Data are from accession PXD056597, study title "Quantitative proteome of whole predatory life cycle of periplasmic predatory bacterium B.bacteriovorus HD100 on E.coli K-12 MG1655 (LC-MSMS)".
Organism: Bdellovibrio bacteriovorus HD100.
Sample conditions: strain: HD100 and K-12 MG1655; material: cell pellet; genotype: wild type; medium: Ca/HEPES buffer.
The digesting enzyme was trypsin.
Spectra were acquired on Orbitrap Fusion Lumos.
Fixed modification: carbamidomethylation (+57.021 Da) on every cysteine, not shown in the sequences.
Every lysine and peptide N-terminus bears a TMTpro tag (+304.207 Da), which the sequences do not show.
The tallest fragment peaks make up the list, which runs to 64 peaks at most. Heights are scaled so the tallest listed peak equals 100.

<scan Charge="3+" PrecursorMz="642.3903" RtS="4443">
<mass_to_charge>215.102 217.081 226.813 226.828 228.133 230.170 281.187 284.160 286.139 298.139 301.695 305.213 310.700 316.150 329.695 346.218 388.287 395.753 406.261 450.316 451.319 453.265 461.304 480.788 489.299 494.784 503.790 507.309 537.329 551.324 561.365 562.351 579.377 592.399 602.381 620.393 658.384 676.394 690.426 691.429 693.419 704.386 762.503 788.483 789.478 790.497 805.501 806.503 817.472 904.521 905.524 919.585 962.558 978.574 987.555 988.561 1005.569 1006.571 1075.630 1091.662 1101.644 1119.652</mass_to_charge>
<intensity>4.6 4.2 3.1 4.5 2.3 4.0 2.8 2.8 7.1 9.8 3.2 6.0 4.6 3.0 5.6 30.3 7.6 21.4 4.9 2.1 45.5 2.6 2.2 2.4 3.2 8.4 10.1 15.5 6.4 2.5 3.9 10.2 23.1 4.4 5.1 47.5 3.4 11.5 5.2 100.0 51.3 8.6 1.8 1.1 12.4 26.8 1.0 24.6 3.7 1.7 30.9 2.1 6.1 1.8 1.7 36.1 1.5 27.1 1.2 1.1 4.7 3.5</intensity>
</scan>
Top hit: TTIAVDTIINQK
Estimated confidence: 99%
Modified residues: only the fixed ones | Formula: C73[13C]14H151N17[15N]4O26 | Error: +0.0 ppm | Bonds covered: 11 of 11 | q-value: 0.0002 | Organism: Bdellovibrio bacteriovorus | Neutral mass: 1924.149 Da | Order not fixed by the main ion series: none
Fragment ions:
  691.429 b4
  693.419 y3
  620.393 b3
  451.319 y1
  988.561 b7-H2O
  905.524 b6
  1006.571 b7
  790.497 b5
  806.503 y4
  579.377 y2
  507.309 b2
  789.478 y4-NH3
  676.394 y3-NH3
  562.351 y2-NH3
  298.139 VDT-H2O internal
  286.139 AVD internal
  305.213 tag ion
  602.381 b3-H2O
  406.261 b1
  1101.644 b8-H2O
  215.102 VD internal
  592.399 a3
  217.081 DT internal
  561.365 y2-H2O
  1119.652 b8
  489.299 b2-H2O
  316.150 VDT internal
  228.133 IN internal
  919.585 y5
  762.503 a5
  978.574 a7
  1091.662 a8